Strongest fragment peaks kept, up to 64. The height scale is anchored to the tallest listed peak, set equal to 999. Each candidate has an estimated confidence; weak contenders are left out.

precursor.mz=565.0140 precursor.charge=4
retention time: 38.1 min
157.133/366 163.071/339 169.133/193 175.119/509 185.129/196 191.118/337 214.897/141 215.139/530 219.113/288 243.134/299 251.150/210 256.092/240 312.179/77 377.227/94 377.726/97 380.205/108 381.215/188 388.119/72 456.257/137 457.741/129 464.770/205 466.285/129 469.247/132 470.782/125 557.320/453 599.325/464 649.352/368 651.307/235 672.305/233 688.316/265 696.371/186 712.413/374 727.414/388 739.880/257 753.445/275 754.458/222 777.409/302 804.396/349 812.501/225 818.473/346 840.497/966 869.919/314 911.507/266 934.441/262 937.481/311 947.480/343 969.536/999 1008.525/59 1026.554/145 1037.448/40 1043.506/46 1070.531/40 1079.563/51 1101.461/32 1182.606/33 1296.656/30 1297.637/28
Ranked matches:
1) LEM[+15.9949]EMEAARHEHQVMLMR (0.95)
Precursor error: -0.1 ppm
Explained intensity: 27%
Cleavages seen: 11 of 17
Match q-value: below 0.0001
Source protein: Non-POU domain-containing octamer-binding protein (Nono, Q99K48)
Protein positions: 298-315
Protein's organism: Mus musculus
Peaks accounted for:
157.133/366[unknown] 163.071/339[unknown] 169.133/193[unknown] 175.119/509[y1] 185.129/196[unknown] 191.118/337[unknown] 214.897/141[unknown] 215.139/530[a2] 219.113/288[unknown] 243.134/299[b2] 251.150/210[unknown] 256.092/240[unknown] 312.179/77[unknown] 377.227/94[unknown] 377.726/97[unknown] 380.205/108[unknown] 381.215/188[unknown] 388.119/72[unknown] 456.257/137[unknown] 457.741/129[y7^2] 464.770/205[unknown] 466.285/129[unknown] 469.247/132[unknown] 470.782/125[unknown] 557.320/453[unknown] 599.325/464[unknown] 649.352/368[y5] 651.307/235[b16^3] 672.305/233[y16^3] 688.316/265[unknown] 696.371/186[unknown] 712.413/374[unknown] 727.414/388[unknown] 739.880/257[y12^2] 753.445/275[unknown] 754.458/222[unknown] 777.409/302[y6] 804.396/349[y13^2] 812.501/225[unknown] 818.473/346[unknown] 840.497/966[unknown] 869.919/314[y14^2] 911.507/266[unknown] 934.441/262[y15^2] 937.481/311[unknown] 947.480/343[unknown] 969.536/999[unknown] 1008.525/59[unknown] 1026.554/145[unknown] 1037.448/40[unknown] 1043.506/46[y8] 1070.531/40[unknown] 1079.563/51[unknown] 1101.461/32[unknown] 1182.606/33[unknown] 1296.656/30[unknown] 1297.637/28[unknown]

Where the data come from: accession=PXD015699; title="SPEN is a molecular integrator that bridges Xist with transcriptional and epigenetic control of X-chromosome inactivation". Species of origin: Mus musculus. Sample conditions: material: nuclear extract; extract: GFP-trap immunoprecipitate. The protease here was trypsin. MS instrument: Q Exactive HF-X | fragmentation: HCD.